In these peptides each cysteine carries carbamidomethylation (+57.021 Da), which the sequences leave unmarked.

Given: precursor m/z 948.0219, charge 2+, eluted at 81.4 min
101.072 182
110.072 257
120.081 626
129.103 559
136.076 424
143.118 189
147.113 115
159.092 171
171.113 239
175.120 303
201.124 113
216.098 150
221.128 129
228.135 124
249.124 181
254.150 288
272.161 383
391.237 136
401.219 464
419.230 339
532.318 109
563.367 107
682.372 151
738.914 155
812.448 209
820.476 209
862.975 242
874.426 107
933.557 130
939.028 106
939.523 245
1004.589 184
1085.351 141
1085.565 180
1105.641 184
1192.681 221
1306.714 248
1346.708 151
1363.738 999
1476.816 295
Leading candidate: AVTFIGNSTAIQELFKR 99%
Elemental formula: C86H139N23O25; Mass error: -1.1 ppm; Intensity explained: 78%; Organism: Homo sapiens; Measured neutral mass: 1894.029 Da; Residues the ladder does not order: A1-V2, Q12-E13, L14-K16
Annotation: imm. Q (101.072); imm. F (120.081); a2 (143.118); b2 (171.113); y1 (175.120); internal VT (201.124); internal TF-28 (221.128); internal TF (249.124); b3-18 (254.150); b3 (272.161); a4 (391.237); b4-18 (401.219); b4 (419.230); b5 (532.318); y4 (563.367); y12^2 (682.372); y13^2 (738.914); y14^2 (812.448); y6 (820.476); y15^2 (862.975); b9-17 (874.426); y7 (933.557); precursor-18^2 (939.028); precursor-17^2 (939.523); y8 (1004.589); y9 (1105.641); y10 (1192.681); y11 (1306.714); y12-17 (1346.708); y12 (1363.738); y13 (1476.816)

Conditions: Species: Homo sapiens. Experimental condition: extract: K-GG peptide immunoprecipitation. Fragmented using HCD.